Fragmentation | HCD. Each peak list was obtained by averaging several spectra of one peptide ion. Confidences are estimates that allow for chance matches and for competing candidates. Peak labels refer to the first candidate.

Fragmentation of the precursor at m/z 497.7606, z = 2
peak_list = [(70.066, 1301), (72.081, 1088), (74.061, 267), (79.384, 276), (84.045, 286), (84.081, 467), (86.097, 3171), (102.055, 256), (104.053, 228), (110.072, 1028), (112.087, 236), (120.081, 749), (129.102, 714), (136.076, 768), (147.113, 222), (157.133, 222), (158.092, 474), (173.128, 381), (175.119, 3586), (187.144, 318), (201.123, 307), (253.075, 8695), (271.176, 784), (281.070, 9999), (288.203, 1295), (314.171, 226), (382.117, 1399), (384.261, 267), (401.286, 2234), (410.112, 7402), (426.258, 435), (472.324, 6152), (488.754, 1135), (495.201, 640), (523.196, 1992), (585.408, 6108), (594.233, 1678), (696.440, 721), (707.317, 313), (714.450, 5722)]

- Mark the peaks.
  175.12 y1
288.20 y2
401.29 y3
472.32 y4
585.41 y5
714.45 y6
426.26 y7²⁺
281.07 b2
410.11 b3
523.20 b4
594.23 b5
707.32 b6
158.09 y1-NH3
271.18 y2-NH3
384.26 y3-NH3
696.44 y6-H2O
253.08 a2
382.12 a3
495.20 a4
488.75 prec-H2O²⁺
314.17 internal ELA
84.05 immonium E-H2O
86.10 immonium L/I
102.06 immonium E
110.07 immonium H
112.09 immonium R-NH3

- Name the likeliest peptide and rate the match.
  C(+39.99)HELALLR, 99%

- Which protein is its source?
  5-methyltetrahydropteroyltriglutamate--homocysteine methyltransferase (metE, P25665), residues 353 to 360.